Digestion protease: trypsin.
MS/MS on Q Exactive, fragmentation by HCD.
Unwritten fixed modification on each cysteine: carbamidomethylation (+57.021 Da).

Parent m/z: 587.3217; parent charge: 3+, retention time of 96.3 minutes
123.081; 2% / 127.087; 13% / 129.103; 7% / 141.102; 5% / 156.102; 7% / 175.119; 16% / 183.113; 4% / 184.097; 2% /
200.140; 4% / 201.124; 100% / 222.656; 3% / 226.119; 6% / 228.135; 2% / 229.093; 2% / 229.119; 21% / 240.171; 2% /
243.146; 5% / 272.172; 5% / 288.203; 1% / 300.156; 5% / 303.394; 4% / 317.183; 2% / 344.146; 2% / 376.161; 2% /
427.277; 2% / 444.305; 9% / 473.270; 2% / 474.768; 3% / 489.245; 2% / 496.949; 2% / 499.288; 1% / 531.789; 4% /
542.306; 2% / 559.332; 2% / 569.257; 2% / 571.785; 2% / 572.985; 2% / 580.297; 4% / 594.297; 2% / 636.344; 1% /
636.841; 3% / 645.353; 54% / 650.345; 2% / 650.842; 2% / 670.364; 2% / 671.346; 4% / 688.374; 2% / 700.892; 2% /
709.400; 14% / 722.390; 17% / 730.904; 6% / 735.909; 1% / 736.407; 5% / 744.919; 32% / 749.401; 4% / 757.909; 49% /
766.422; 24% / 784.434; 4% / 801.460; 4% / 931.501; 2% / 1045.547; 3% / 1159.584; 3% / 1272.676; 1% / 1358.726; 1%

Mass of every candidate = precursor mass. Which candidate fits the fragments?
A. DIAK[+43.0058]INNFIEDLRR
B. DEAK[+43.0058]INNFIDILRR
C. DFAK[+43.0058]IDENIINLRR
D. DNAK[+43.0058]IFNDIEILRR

DIAK[+43.0058]INNFIEDLRR (A). Count of matched b and y ions: 13 for A, 3 for B, 3 for C and 3 for D.

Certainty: 0.90
Identified fragments:
y1: 175.12
y3: 444.31
y3++: 222.66
y4: 559.33
y5: 688.37
y6: 801.46
y7++: 474.77
y8++: 531.79
y10++: 645.35
y11++: 730.90
y12++: 766.42
b2: 229.12
b3: 300.16
y3-NH3: 427.28
y4-NH3: 542.31
y5-H2O: 670.36
y5-NH3: 671.35
y6-NH3: 784.43
y7-NH3: 931.50
y8-NH3: 1045.55
y9-NH3: 1159.58
y9-NH3++: 580.30
y10-NH3: 1272.68
y10-H2O++: 636.34
y10-NH3++: 636.84
y11-NH3++: 722.39
y12-NH3++: 757.91
a2: 201.12
internal IN-CO: 200.14
internal IN: 228.14
internal NN: 229.09
internal AK[+43.0058]: 243.15
internal NNF: 376.16
internal INNF: 489.25